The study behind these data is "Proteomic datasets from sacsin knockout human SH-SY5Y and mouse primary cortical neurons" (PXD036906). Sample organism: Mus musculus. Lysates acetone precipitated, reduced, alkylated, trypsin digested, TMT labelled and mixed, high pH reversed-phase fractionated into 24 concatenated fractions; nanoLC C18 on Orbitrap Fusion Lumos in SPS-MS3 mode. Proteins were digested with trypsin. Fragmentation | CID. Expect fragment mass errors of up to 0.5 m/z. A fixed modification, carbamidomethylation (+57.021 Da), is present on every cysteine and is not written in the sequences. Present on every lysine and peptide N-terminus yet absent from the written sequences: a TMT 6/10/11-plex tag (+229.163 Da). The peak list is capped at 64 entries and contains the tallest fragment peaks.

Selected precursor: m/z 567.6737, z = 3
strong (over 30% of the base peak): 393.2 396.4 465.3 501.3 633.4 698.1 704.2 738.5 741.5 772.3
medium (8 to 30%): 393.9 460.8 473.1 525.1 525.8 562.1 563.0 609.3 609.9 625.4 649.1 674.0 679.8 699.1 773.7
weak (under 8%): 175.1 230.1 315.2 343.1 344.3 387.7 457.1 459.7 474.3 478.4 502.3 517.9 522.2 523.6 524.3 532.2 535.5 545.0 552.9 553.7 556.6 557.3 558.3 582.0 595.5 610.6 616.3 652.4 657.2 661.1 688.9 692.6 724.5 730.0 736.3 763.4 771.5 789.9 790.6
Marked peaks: y2 = 473.1, y6²⁺ = 465.3, y11²⁺ = 679.8, b4 = 558.3, b6 = 772.3, precursor-H2O³⁺ = 562.1, y2 iso1 = 474.3
Sequence: IGGTVDNSVRPK, 90%
PTMs: only the fixed ones
Elemental formula: C68[13C]8H131N19[15N]2O22
Matched intensity: 14%
Bond coverage: 4 of 11
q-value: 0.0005
Protein: Anoctamin-6 (Ano6, Q6P9J9)
Protein positions: 898-909
Precursor neutral mass: 1699.999 Da
Residues whose order the peaks leave open: G2-T4, V5-D6, N7-R10, P11-K12